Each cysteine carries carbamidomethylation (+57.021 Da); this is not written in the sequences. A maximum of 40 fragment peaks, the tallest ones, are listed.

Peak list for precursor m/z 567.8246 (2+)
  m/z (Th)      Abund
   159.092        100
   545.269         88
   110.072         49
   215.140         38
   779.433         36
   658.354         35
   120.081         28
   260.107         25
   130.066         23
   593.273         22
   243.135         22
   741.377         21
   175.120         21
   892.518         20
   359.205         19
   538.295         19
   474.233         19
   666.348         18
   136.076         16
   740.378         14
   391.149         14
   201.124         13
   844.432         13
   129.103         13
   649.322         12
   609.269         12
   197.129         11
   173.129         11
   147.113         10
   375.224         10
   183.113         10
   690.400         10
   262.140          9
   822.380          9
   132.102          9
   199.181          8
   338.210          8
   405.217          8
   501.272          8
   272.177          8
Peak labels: y1 (147.113), y2 (262.140), y3 (375.224), y5 (666.348), y6 (779.433), y7 (892.518), b2 (243.135), y1-H2O (129.103), y5-NH3 (649.322), b3-H2O (338.210), a2 (215.140), int. LQY (405.217), immonium Y (136.076)
Peptide candidates:
1) ELILQYLDK (99%)
Modifications: none | Molecular formula: C53H87N11O16 | Explained intensity: 26% | From protein: Novel protein (si:ch211-31o18.2, Q1LYQ0) | Position in protein: 28-36 | Organism: Danio rerio | Stretches of unproven order: E1-L2, Q5-Y6

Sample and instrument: Source organism: Danio rerio. Conditions of this sample: material: gastrointestinal tract. Protein digestion was performed with trypsin. Measured on Q Exactive HF (HCD).